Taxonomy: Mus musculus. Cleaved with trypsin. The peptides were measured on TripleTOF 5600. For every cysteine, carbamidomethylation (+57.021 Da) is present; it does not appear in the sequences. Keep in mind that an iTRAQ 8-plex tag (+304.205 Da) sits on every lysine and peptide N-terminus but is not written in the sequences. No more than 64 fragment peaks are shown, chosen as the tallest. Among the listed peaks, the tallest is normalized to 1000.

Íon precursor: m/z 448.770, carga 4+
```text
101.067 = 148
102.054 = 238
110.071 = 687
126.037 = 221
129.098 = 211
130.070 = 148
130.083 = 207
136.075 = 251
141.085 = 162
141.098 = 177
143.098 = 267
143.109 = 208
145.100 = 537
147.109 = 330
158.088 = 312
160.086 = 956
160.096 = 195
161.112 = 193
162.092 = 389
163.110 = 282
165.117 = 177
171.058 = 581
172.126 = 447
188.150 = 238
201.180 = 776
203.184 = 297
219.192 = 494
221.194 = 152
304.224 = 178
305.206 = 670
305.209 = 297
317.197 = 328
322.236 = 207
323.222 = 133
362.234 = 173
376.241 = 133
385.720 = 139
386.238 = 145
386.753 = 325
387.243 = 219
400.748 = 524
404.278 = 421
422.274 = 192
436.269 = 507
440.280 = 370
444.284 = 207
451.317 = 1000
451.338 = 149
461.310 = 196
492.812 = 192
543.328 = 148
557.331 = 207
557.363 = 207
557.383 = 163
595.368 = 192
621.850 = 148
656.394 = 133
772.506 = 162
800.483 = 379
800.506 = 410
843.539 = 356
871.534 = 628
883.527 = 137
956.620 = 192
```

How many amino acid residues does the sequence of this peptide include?
Number of residues: 10.

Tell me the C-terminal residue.
That is lysine (K).

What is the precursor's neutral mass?
1791.051 Da, obtained as 4 × (m/z − 1.00728).

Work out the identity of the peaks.
- 451.317: y(1) +K
- 461.310: b(1) +R
- 800.483: b(4) +LPE
- 400.748: b(4)++
- 871.534: b(5) +A
- 436.269: b(5)++
- 492.812: b(6)++ +I
- 557.331: b(7)++ +E
- 621.850: b(8)++ +E
- 557.363: b(2)-NH3
- 102.054: E immonium
- 305.209: cleaved tag

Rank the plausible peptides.
RLPEAIEEVK (confidence 99%)

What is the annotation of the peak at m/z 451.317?
The annotation at m/z 451.317 is y(1), which stands for the last residue (K), charge 1+.

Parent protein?
Glyoxylate reductase/hydroxypyruvate reductase (Grhpr, Q91Z53), residues 125 to 134.

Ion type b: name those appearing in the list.
b1, b4, b5, b6, b7 and b8.